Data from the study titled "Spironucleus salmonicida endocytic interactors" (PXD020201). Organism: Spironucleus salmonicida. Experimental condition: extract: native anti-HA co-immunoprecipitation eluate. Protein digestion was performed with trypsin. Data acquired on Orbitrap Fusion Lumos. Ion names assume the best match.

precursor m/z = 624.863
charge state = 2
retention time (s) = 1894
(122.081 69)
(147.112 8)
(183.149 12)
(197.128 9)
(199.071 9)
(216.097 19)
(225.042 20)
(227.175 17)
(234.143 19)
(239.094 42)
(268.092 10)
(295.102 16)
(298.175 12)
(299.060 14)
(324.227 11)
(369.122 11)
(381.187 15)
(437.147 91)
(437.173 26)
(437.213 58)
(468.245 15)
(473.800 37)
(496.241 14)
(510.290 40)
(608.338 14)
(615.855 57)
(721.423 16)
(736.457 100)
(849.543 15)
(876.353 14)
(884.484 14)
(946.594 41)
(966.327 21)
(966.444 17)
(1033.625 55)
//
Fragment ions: 147.112 y1+ +K, 234.143 y2+ +S, 510.290 y4+ +YL, 736.457 y6+ +IL, 849.543 y7+ +I, 946.594 y8+ +P, 473.800 y8++, 1033.625 y9+ +S, 216.097 b2+ +QS, 199.071 b2-NH3+, 496.241 b5-NH3+, 608.338 b6-H2O+, 721.423 b7-H2O+, 884.484 b8-H2O+, 615.855 p-H2O++, 227.175 internal-II, 298.175 internal-SPI, 324.227 internal-PII
Best candidate: QSSPIILYLSK, high, 99%
Formula: C58H97N13O17
Calculated monoisotopic mass: 1247.7125 Da
Explained intensity: 52%
Cleavages seen: 7 of 10
Species: Spironucleus salmonicida
Observed mass: 1247.711 Da